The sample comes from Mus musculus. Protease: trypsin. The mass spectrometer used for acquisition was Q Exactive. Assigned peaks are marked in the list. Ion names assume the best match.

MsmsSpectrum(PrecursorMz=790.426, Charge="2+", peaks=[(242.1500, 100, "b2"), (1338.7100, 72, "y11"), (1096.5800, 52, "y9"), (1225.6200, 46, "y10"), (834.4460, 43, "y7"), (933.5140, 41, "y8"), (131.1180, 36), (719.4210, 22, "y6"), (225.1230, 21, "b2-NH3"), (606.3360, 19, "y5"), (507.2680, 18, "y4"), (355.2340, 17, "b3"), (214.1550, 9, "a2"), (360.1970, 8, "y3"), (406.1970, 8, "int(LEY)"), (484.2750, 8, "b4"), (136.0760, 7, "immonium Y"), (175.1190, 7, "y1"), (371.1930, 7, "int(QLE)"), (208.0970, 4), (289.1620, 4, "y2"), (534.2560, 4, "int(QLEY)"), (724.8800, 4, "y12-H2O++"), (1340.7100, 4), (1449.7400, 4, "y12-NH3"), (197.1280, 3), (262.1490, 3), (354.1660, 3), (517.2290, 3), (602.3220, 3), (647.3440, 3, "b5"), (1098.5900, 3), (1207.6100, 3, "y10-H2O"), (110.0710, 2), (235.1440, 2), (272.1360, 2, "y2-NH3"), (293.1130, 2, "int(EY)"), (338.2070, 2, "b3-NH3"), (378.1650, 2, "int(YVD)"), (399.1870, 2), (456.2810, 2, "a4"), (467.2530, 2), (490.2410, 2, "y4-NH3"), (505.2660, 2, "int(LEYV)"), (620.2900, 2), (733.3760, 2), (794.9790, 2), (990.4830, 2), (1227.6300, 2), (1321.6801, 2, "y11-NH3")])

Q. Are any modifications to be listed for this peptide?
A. No modification to report.

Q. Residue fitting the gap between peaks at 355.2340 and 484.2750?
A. The residue mass of glutamate (E) is 129.0426, which matches the gap of 129.0410.

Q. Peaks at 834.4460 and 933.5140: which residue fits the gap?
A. The gap is 99.0680, which matches valine (V), residue mass 99.0684.

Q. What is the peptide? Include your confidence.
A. LQLEYVDIVFANR [99%]

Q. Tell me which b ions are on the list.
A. b2, b3, b4 and b5.